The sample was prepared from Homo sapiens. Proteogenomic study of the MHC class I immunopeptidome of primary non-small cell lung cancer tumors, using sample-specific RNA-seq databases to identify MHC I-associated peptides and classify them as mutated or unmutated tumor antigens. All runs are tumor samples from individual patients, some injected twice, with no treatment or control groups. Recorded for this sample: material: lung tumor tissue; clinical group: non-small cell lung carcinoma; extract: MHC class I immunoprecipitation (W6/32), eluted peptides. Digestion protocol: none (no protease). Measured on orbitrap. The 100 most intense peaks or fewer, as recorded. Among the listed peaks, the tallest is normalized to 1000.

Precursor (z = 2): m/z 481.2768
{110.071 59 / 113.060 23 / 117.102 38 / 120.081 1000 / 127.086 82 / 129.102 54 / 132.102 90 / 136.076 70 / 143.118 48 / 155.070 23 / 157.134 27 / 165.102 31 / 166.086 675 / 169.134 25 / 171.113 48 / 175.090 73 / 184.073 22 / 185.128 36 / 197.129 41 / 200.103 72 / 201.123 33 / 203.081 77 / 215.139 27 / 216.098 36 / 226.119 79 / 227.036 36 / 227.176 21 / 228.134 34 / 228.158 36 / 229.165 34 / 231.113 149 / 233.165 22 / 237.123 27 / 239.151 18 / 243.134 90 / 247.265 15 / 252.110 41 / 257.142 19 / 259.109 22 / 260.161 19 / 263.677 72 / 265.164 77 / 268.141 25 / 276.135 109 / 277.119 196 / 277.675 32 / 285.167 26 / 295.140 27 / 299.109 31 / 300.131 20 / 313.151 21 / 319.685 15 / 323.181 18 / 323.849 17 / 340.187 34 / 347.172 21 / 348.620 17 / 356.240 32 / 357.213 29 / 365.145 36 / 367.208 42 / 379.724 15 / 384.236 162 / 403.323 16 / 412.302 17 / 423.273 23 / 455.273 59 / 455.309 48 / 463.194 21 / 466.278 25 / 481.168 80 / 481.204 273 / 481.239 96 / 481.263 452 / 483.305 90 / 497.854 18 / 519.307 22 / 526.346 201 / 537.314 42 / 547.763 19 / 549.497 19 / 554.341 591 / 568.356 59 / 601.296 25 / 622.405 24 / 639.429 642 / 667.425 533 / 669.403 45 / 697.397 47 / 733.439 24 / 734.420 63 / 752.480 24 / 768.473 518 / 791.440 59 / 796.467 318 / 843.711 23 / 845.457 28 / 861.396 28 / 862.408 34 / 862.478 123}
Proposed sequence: VQRVALEF
Est. probability: 99%
Formula: C44H72N12O12; Precursor error: -0.2 ppm; Explained intensity: 63%; Bond coverage: 7 of 7; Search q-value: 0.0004; Residues the ladder does not order: none
Explained peaks:
imm(F): 120.081
y1: 166.086
a6: 639.429
b5: 554.341
b6: 667.425
a7: 768.473
b7: 796.467
a5: 526.346
y2-H2O: 277.119
b3: 384.236
y7: 862.478
b4: 483.305
LE internal: 243.134
y6: 734.420
QRVA internal: 455.273
VA internal: 171.113
VA-CO internal: 143.118
a4: 455.309
b5-NH3: 537.314
b3-NH3: 367.208
AL internal: 185.128
b2: 228.134
a3: 356.240
b5 2+: 277.675
y7-NH3: 845.457
LE-CO internal: 215.139
AL-CO internal: 157.134
QR internal: 285.167
b4-NH3: 466.278